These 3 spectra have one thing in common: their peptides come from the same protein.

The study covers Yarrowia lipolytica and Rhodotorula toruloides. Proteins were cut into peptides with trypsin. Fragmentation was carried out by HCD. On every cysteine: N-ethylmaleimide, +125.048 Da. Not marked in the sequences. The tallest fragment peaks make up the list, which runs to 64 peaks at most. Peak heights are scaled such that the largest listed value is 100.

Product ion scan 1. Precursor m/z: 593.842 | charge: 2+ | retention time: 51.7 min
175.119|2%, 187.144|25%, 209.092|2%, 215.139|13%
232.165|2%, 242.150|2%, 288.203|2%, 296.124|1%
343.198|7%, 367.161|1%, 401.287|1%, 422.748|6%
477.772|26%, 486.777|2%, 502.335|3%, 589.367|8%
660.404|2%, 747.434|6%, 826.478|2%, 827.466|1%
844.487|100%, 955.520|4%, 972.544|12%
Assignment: TLQPSASTLLR - very strong
Fragment matches: y1+ (175.12); a2+ (187.14); b2+ (215.14); internal-LQ (242.15); y2+ (288.20); b3+ (343.20); y3+ (401.29); y8++ (422.75); y9-H2O++ (477.77); y9++ (486.78); y4+ (502.34); y5+ (589.37); y6+ (660.40); y7+ (747.43); y8-H2O+ (826.48); y8-NH3+ (827.47); y8+ (844.49); y9-NH3+ (955.52); y9+ (972.54)

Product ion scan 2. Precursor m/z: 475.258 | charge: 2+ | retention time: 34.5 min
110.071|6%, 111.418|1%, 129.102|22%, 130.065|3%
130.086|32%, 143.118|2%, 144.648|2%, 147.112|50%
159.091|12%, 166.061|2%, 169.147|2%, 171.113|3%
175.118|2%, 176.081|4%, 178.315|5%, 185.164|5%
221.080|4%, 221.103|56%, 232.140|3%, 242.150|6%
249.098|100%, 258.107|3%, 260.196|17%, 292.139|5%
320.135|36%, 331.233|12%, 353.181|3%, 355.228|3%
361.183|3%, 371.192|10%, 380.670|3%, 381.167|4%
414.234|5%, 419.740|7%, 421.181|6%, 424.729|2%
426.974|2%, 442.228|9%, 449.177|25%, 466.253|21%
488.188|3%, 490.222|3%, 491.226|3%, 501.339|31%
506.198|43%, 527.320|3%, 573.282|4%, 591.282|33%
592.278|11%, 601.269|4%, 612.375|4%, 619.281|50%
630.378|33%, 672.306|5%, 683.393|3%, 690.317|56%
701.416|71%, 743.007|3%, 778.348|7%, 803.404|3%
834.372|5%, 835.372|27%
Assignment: (-17.03)-QHAEGLAIK - very strong
Fragment matches: H immonium (110.07); y1-H2O+ (129.10); y1-NH3+ (130.09); internal-GL-CO (143.12); y1+ (147.11); internal-GL (171.11); a2+ (221.10); internal-GLA (242.15); b2+ (249.10); internal-AEG (258.11); y2+ (260.20); a3+ (292.14); b3+ (320.14); y3+ (331.23); internal-AEGL (371.19); y8++ (419.74); a4+ (421.18); b4+ (449.18); p-H2O++ (466.25); b5-H2O+ (488.19); y5+ (501.34); b5+ (506.20); b6-H2O+ (601.27); y6-H2O+ (612.38); b6+ (619.28); y6+ (630.38); b7-H2O+ (672.31); b7+ (690.32); y7+ (701.42); b8+ (803.40)

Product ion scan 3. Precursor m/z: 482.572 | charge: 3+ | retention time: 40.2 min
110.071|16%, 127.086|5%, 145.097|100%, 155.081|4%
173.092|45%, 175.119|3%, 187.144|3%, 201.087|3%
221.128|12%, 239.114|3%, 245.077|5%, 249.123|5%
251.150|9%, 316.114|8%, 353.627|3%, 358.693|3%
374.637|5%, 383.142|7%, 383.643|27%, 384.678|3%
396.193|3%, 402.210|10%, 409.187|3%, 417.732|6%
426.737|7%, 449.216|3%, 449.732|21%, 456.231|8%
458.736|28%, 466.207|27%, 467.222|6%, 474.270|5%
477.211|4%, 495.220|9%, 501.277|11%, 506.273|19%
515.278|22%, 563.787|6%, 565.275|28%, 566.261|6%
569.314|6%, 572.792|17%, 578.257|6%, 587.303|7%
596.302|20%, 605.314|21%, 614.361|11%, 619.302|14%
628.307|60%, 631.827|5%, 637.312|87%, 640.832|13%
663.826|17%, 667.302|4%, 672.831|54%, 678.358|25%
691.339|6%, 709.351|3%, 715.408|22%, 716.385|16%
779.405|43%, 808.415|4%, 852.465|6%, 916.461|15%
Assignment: TAEDIHTLVGM(+15.99)SR - very strong
Fragment matches: H immonium (110.07); a2+ (145.10); b2-H2O+ (155.08); b2+ (173.09); y1+ (175.12); internal-AE (201.09); internal-HT (239.11); internal-ED (245.08); internal-IH (251.15); internal-AED (316.11); b7++ (384.68); y4-CH4SO+ (402.21); y3+ (409.19); y8-CH4SO++ (426.74); y8-H2O++ (449.73); y8++ (458.74); y4+ (466.21); internal-DIHT (467.22); internal-EDIH (495.22); y5-CH4SO+ (501.28); y9-H2O++ (506.27); y9++ (515.28); y10-H2O++ (563.79); y5+ (565.28); y10++ (572.79); y11-CH4SO++ (605.31); y6-CH4SO+ (614.36); y11-H2O++ (628.31); y11++ (637.31); y12-CH4SO++ (640.83); y12-H2O++ (663.83); b6+ (667.30); y12++ (672.83); y6+ (678.36); y7-CH4SO+ (715.41); y7+ (779.41); y8-CH4SO+ (852.47); y8+ (916.46)

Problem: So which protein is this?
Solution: Eukaryotic translation initiation factor 3 subunit A (TIF32, A0A511K8Y7, Rhodotorula toruloides).